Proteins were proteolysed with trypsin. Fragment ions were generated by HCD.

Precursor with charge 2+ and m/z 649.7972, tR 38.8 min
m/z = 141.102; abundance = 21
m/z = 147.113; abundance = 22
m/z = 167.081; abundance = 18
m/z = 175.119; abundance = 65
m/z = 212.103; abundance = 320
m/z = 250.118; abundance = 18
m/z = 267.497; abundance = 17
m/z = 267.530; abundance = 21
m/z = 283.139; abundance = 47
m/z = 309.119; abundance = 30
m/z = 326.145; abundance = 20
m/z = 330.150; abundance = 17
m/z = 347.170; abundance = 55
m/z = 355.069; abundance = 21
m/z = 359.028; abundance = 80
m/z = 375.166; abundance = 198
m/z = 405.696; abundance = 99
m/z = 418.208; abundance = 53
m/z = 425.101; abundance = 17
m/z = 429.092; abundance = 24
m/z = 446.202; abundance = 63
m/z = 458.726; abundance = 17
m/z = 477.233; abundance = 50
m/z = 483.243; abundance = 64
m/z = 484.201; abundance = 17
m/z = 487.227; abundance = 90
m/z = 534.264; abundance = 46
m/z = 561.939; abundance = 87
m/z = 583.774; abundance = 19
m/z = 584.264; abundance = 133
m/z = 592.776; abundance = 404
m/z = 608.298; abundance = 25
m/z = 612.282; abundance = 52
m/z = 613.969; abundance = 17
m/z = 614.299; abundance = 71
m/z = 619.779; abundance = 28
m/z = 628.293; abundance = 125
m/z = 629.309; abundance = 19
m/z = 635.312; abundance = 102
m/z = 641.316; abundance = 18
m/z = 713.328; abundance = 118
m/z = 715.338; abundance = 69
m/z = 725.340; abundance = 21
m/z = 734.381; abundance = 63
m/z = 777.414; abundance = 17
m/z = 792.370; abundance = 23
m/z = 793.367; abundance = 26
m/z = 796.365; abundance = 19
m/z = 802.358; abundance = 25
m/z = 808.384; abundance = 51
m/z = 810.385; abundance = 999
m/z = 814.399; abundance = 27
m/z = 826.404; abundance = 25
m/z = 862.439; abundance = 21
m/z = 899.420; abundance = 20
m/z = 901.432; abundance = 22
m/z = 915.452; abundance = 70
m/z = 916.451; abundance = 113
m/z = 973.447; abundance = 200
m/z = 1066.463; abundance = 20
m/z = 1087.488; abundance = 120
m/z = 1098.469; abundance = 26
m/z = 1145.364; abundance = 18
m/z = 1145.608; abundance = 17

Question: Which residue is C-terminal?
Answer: That is arginine (R).

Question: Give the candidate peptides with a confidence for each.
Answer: [+43.0058]-APNYPTEGNHR, probability 99%

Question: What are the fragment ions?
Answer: y(1) = 175.119; b(2) = 212.103; b(3)-NH3 = 309.119; b(3) = 326.145; int. PNY = 375.166; y(7)^2 = 405.696; y(4) = 483.243; y(8)^2 = 487.227; y(10)-H2O^2 = 583.774; y(10)-NH3^2 = 584.264; y(10)^2 = 592.776; y(5) = 612.282; y(6) = 713.328; y(7)-H2O = 792.370; y(7) = 810.385; y(8) = 973.447; y(9) = 1087.488

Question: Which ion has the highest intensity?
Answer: m/z 810.385 is identified as y(7), representing the last 7 residues (PTEGNHR), charge 1+.